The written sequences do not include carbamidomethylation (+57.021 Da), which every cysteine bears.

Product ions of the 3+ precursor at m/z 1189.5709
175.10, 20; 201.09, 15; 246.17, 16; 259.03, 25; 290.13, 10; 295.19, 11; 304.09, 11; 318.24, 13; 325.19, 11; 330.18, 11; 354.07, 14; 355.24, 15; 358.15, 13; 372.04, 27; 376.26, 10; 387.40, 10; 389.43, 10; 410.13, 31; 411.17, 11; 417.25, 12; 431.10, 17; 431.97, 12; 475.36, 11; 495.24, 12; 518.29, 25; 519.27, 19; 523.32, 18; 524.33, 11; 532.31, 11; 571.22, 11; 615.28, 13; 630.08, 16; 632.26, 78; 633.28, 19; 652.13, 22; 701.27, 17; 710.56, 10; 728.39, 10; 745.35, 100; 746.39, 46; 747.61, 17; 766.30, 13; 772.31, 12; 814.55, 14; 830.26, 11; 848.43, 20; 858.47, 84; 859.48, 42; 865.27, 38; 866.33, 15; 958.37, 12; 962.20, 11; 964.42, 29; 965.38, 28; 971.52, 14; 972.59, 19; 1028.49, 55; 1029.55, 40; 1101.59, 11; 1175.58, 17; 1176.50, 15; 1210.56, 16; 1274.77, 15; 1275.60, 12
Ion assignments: 175.10 y1, 246.17 y2, 431.10 y4, 518.29 y5, 632.26 y6, 745.35 y7, 858.47 y8, 971.52 y9, 1028.49 y10, 1175.58 y11, 1274.77 y12, 295.19 b2, 410.13 b3, 523.32 b4, 652.13 b5, 766.30 b6, 865.27 b7, 964.42 b8, 615.28 y6-NH3, 411.17 b3 isotope, 633.28 y6 isotope, 746.39 y7 isotope, 859.48 y8 isotope, 866.33 b7 isotope, 1029.55 y10 isotope, 1275.60 y12 isotope
Likeliest peptide: M(+15.99)FDLENVVDNQTAAEELEEVVM(+15.99)GLIINSGQAR, probability 99%
Modified residues: oxidation on M1 and oxidation on M22
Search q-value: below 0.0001
Measured neutral mass: 3565.691 Da
Order not fixed by the main ion series: M1-F2, D9-V20, G29-Q30

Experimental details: Conditions of this sample: organism: Salmonella enterica serovar Typhimurium; material: cells; medium: M9CA medium with glucose. Enzymatic digestion was performed using trypsin. Measurements were performed with Orbitrap Fusion Lumos as the instrument. Fragment m/z values are accurate only to about 0.5.